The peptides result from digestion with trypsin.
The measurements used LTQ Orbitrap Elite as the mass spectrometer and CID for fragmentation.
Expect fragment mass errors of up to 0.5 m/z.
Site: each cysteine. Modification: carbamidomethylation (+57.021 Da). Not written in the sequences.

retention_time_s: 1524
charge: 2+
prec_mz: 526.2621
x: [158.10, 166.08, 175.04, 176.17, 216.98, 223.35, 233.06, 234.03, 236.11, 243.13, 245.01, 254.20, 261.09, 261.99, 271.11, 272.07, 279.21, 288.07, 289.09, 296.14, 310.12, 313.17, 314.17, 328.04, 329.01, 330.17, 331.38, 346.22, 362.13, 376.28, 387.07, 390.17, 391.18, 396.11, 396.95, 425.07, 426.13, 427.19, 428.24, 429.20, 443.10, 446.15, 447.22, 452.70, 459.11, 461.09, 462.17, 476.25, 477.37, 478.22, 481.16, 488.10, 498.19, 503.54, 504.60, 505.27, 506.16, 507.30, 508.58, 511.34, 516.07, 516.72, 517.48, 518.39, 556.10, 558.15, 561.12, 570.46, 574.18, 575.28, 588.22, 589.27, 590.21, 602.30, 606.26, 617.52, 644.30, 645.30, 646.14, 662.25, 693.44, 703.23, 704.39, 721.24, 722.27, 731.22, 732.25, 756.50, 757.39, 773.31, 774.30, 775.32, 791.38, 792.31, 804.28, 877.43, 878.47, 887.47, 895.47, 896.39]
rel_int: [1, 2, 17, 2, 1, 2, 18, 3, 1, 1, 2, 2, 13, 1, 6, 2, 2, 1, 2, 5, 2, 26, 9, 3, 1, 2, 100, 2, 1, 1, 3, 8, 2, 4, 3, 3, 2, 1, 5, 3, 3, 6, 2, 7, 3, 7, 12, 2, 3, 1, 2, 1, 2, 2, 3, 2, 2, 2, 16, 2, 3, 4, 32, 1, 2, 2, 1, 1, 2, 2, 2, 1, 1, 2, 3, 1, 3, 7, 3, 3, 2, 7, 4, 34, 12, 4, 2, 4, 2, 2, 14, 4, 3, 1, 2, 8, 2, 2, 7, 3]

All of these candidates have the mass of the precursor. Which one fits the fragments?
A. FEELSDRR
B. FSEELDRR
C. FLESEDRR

C = FLESEDRR.

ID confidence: secure, 99%
Fragment matches: y1 175.04, a2 233.06, b2 261.09, y2-H2O 313.17, y5^2+ or y2 331.38, b3 390.17, b3 isotope 391.18, y3-H2O 428.24, y3 446.15, y3 isotope 447.22, y7^2+ 452.70, b4-H2O 459.11, parent-H2O^2+ 517.48, b5 606.26, y5-H2O 644.30, y5-NH3 645.30, y5-NH3 isotope 646.14, y5 662.25, b6-H2O 703.23, b6-H2O isotope 704.39, b6 721.24, b6 isotope 722.27, y6-H2O 773.31, y6-NH3 774.30, y6-NH3 isotope 775.32, y6 791.38, y6 isotope 792.31, b7 877.43, b7 isotope 878.47